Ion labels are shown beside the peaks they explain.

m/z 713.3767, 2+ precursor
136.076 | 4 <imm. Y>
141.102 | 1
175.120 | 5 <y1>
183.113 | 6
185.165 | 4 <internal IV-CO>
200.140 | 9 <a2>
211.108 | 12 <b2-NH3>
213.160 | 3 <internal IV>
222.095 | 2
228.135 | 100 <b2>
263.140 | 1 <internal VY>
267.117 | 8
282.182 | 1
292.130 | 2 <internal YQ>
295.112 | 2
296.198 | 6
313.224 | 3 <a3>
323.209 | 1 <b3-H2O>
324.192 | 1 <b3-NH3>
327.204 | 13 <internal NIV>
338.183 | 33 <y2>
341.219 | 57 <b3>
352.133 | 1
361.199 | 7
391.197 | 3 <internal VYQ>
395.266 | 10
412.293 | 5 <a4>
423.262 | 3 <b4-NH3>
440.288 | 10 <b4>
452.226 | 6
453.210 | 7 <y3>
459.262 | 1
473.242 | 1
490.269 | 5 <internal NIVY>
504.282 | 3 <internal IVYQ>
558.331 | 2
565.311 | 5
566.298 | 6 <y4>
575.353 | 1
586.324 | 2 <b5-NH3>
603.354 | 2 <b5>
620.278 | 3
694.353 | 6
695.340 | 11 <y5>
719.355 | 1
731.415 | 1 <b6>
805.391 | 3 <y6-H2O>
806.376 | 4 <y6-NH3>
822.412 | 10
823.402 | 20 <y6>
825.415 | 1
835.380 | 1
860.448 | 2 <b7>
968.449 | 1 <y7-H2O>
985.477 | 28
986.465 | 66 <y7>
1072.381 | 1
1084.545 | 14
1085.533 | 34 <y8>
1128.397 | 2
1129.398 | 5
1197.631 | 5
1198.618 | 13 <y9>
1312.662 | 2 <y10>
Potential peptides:
- INIVYQELN[Deamidated]YR [95%]
Mods: deamidation on N9; Elemental formula: C65H100N16O20; Calculated monoisotopic mass: 1424.7300 Da; Error: +6.2 ppm; Protein match: Epithelial sodium channel subunit delta (SCNN1D, P51172); Position in protein: 665-675; Organism: Homo sapiens; Measured neutral mass: 1424.739 Da

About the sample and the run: Sample origin: Homo sapiens. Enzymatic digestion was performed using trypsin. Peptide fragmentation: HCD.